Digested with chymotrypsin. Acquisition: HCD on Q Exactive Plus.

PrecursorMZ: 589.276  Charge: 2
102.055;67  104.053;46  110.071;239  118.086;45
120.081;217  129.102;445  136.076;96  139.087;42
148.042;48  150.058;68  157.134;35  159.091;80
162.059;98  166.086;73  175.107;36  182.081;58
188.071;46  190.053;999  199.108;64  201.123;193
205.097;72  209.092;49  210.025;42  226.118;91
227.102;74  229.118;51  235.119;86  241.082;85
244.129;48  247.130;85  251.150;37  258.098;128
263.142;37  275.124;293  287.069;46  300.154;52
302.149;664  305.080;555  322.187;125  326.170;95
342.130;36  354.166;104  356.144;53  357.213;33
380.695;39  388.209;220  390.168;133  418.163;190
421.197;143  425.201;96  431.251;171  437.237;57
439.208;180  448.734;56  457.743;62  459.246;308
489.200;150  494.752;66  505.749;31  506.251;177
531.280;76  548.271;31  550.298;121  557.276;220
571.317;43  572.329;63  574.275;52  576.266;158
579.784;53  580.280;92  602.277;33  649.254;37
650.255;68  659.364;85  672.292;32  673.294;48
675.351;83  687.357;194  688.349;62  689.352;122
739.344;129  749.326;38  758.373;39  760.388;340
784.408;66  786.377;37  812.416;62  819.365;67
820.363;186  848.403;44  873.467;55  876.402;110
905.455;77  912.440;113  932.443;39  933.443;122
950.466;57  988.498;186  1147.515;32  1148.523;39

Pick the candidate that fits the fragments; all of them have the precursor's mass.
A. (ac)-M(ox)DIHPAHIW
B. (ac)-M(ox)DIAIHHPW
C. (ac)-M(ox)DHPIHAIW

Answer: B

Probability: 99%
Ions assigned: 205.097 (y1); 302.149 (y2); 439.208 (y3); 576.266 (y4); 689.352 (y5); 760.388 (y6); 380.695 (y6²⁺); 873.467 (y7); 437.237 (y7²⁺); 988.498 (y8); 494.752 (y8²⁺); 190.053 (b1); 305.080 (b2); 418.163 (b3); 489.200 (b4); 739.344 (b6); 876.402 (b7); 421.197 (y3-H2O); 241.082 (b2-CH4SO); 287.069 (b2-H2O); 354.166 (b3-CH4SO); 425.201 (b4-CH4SO); 162.059 (a1); 390.168 (a3); 848.403 (a7); 557.276 (precursor-CH4SO²⁺); 201.123 (int DI-CO); 229.118 (int DI); 235.119 (int HP); 247.130 (int HH-CO); 251.150 (int IH); 275.124 (int HH); 300.154 (int DIA); 322.187 (int AIH); 388.209 (int IHH); 459.246 (int AIHH); 104.053 (M immonium); 110.071 (H immonium); 159.091 (W immonium)